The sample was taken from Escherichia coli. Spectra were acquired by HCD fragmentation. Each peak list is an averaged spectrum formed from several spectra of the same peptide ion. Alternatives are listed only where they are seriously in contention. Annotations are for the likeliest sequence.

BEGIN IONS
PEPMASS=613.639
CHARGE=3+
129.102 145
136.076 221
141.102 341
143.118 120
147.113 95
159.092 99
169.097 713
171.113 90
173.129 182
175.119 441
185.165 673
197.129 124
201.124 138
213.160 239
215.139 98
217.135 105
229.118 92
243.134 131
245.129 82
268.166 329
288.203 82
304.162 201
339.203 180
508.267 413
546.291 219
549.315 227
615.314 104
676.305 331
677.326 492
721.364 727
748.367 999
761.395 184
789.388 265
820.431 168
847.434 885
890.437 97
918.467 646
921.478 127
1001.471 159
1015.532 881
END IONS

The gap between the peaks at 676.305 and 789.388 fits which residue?
Peak-to-peak difference 113.083; matches leucine or isoleucine (L/I), residue mass 113.084.

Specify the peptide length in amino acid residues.
Residues: 16.

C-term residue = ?
R (arginine).

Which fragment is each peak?
y1 (175.119) | y2 (288.203) | y4 (549.315) | b6 (676.305) | y6 (721.364) | a7 (761.395) | b7 (789.388) | y7 (820.431) | y8 (921.478) | b9-H2O (1001.471)

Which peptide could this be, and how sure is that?
* DRFAEGLETVGDNFLR (99%)

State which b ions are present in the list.
b6 and b7.

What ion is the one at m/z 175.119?
m/z 175.119 is labelled y1, which refers to the last residue (R), charge 1+.

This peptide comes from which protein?
3-deoxy-manno-octulosonate cytidylyltransferase (kdsB, P04951), residues 165 to 180.